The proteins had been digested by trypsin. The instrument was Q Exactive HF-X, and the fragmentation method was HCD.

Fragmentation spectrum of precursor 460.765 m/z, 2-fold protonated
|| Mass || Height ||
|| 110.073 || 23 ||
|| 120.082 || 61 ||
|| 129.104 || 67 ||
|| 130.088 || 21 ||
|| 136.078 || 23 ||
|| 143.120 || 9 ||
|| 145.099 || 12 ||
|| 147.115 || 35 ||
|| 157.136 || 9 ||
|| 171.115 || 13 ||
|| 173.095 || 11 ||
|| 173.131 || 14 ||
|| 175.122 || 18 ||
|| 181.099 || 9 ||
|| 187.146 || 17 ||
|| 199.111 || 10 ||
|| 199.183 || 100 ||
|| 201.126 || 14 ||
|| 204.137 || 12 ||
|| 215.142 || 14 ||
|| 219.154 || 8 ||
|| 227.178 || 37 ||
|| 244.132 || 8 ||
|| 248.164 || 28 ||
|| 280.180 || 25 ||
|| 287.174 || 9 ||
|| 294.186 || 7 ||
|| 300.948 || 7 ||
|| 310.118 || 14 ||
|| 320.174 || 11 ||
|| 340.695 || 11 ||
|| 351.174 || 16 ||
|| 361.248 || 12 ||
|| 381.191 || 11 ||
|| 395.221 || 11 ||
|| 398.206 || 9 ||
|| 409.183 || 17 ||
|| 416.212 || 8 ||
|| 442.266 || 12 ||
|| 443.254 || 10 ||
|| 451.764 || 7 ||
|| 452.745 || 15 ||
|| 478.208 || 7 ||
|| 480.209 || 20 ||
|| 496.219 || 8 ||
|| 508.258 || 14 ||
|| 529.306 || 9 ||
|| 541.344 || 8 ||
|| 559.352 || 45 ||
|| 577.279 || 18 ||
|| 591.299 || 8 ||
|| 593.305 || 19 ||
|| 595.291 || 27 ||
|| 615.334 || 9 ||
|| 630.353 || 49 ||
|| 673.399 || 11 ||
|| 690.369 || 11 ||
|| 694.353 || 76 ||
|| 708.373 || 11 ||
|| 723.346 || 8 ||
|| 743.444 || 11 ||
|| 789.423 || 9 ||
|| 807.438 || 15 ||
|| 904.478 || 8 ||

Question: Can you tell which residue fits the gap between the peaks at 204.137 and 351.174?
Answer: The gap amounts to 147.037; the matching residue is methionine (M) with oxidation at residue mass 147.035.

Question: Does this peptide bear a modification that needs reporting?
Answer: Yes, the peptide carries oxidation on M6.

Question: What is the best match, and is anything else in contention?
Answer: ILTIEM[Oxidation]GK (confidence 0.99)

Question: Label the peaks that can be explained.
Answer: y1-H2O 129.10 | y1-NH3 130.09 | y1 147.12 | a2 199.18 | y2 204.14 | b2 227.18 | y3-CH4SO 287.17 | y3 351.17 | y7-H2O^2 395.22 | precursor-H2O^2 451.76 | y5-CH4SO 529.31 | y5 593.31 | y6-CH4SO 630.35 | y6 694.35 | y7-CH4SO 743.44 | y7-H2O 789.42 | y7 807.44
Likely interfering peptide: VGDHVSINPTITK, charge 3, m/z 460.93; its peaks: y2 248.16 | y3 361.25 | b5 508.26 | y5 559.35 | b6 595.29 | y6 673.40 | b7 708.37